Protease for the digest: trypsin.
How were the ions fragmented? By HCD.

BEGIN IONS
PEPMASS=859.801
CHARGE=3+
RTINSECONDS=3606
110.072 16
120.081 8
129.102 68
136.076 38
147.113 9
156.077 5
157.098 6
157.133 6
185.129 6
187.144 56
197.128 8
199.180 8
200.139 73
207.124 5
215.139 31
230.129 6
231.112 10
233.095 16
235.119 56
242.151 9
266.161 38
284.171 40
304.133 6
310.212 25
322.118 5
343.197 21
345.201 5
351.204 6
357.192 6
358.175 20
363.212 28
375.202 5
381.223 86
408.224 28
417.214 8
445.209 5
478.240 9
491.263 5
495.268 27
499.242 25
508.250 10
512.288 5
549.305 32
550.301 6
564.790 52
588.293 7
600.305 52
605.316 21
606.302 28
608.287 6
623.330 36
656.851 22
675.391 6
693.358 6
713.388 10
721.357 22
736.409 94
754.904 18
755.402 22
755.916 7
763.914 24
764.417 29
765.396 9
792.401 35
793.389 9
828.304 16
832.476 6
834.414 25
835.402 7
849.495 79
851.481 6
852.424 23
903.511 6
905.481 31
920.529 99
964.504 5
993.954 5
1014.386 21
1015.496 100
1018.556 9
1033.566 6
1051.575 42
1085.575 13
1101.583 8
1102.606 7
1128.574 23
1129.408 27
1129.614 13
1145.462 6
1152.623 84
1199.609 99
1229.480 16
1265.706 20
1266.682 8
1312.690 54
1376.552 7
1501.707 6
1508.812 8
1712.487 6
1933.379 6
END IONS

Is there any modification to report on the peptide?
Yes: cyclisation to pyroglutamate on the N-terminus.

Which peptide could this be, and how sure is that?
{"(pyro)-QPAKPPYSYIALITMAILQNPHK": 0.99}

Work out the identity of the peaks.
147.113 [y1]; 284.171 [y2]; 381.223 [y3]; 495.268 [y4]; 623.330 [y5]; 736.409 [y6]; 849.495 [y7]; 920.529 [y8]; 1051.575 [y9]; 1152.623 [y10]; 1265.706 [y11]; 1085.575 [y19 2+]; 408.224 [b4]; 765.396 [b7]; 852.424 [b8]; 1015.496 [b9]; 508.250 [b9 2+]; 1128.574 [b10]; 564.790 [b10 2+]; 1199.609 [b11]; 600.305 [b11 2+]; 1312.690 [b12]; 656.851 [b12 2+]; 713.388 [b13 2+]; 763.914 [b14 2+]; 129.102 [y1-H2O]; 266.161 [y2-H2O]; 363.212 [y3-H2O]; 478.240 [y4-NH3]; 606.302 [y5-NH3]; 832.476 [y7-NH3]; 903.511 [y8-NH3]; 834.414 [b8-H2O]; 835.402 [b8-NH3]; 499.242 [b9-H2O 2+]; 1508.812 [b14-H2O]; 754.904 [b14-H2O 2+]; 755.402 [b14-NH3 2+]; 1033.566 [b19-NH3 2+]; 157.133 [internal-IA-CO]; 185.129 [internal-IA]; 187.144 [internal-IT-CO]; 197.128 [internal-IT-H2O]; 200.139 [internal-AK]; 207.124 [internal-PH-CO]; 215.139 [internal-IT]; 233.095 [internal-TM]; 235.119 [internal-PH]; 242.151 [internal-LQ]; 304.133 [internal-TMA]; 358.175 [internal-PPY]; 417.214 [internal-ITMA]; 445.209 [internal-PPYS]; 721.357 [internal-PPYSYI]; 110.072 [immonium H]; 136.076 [immonium Y]; 764.417 [b14 2+ isotope]

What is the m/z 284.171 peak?
You are looking at y2 at m/z 284.171, which corresponds to the last 2 residues (HK), charge 1+.

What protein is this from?
Forkhead box protein D4-like 3 (FOXD4L3, Q6VB84), residues 105 to 127 (other genes whose proteins hold it: 3).

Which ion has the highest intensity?
The annotation at m/z 1015.496 is b9, which stands for the first 9 residues (QPAKPPYSY), charge 1+.